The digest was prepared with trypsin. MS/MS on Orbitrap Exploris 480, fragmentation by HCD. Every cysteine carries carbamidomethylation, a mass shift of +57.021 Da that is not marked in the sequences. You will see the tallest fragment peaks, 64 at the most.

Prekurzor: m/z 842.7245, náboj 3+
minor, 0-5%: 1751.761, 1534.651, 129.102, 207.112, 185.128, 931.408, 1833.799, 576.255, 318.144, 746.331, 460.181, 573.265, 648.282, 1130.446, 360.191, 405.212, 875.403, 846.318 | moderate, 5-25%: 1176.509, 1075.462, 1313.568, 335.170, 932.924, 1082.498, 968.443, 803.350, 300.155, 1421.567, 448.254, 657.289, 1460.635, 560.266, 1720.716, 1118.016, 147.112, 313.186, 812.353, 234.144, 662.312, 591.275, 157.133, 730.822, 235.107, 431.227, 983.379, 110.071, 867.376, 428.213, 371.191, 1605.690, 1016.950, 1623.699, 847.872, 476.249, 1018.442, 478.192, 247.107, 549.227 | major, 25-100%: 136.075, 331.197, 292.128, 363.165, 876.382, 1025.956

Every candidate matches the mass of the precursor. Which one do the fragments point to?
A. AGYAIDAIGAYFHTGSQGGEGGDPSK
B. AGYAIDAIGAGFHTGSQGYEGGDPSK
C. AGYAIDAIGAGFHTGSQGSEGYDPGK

AGYAIDAIGAYFHTGSQGGEGGDPSK, listed as A. Per candidate, the matched b and y ions number 29 for A, 19 for B and 16 for C.

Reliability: high, 99%
Peak identities: 110.07 [imm(H)], 129.10 [y1-H2O], 136.08 [imm(Y)], 147.11 [y1], 157.13 [internal AI-CO], 185.13 [internal AI], 207.11 [internal YA-CO], 234.14 [y2], 235.11 [internal YA], 292.13 [b3], 300.16 [internal AID], 313.19 [y3-H2O], 331.20 [y3], 335.17 [a4], 363.17 [b4], 371.19 [internal AIDA], 405.21 [internal GYAI], 428.21 [y4-H2O], 448.25 [a5], 476.25 [b5], 560.27 [y6], 573.27 [b6-H2O], 591.28 [b6], 648.28 [y14-H2O++], 657.29 [y14++], 662.31 [b7], 730.82 [y15++], 746.33 [y8], 803.35 [y9], 812.35 [y16++], 847.87 [y17++], 867.38 [y18-H2O++], 876.38 [y18++], 931.41 [y10], 932.92 [y19++], 968.44 [y20++], 1016.95 [y21-H2O++], 1018.44 [y11], 1025.96 [y21++], 1075.46 [y12], 1082.50 [y22++], 1118.02 [y23++], 1176.51 [y13], 1313.57 [y14], 1460.64 [y15], 1605.69 [y16-H2O], 1623.70 [y16], 1751.76 [y18]